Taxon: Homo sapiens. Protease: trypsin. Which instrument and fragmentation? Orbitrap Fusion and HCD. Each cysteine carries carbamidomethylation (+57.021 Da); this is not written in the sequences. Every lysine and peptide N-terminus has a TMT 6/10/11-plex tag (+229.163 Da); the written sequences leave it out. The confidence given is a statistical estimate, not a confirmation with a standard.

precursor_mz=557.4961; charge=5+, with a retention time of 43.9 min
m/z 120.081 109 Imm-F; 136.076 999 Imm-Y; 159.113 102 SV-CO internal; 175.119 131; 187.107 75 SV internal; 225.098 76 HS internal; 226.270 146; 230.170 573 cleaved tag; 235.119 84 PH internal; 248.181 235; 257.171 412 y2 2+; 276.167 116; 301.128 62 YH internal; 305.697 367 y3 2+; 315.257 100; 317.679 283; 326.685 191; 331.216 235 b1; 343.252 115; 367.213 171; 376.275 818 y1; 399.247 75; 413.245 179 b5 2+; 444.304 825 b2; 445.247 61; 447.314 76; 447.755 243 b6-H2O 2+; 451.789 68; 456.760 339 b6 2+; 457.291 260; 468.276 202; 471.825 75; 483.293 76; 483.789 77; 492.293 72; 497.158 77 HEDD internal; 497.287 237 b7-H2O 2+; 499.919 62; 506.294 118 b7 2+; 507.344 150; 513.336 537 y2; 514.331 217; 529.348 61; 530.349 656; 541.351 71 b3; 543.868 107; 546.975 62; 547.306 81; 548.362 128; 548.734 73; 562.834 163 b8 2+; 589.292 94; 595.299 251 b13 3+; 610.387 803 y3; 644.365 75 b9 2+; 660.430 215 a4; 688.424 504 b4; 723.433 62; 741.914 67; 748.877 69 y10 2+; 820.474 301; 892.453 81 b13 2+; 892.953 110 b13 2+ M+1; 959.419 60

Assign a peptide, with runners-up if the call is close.
  TLPFHSVIYHEDDINYPHK (confidence 99%)

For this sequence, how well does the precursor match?
Calculated m/z: 557.4970; error: -1.6 ppm.

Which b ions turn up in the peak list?
b1, b2, b3, b4, b5, b6, b7, b8, b9 and b13.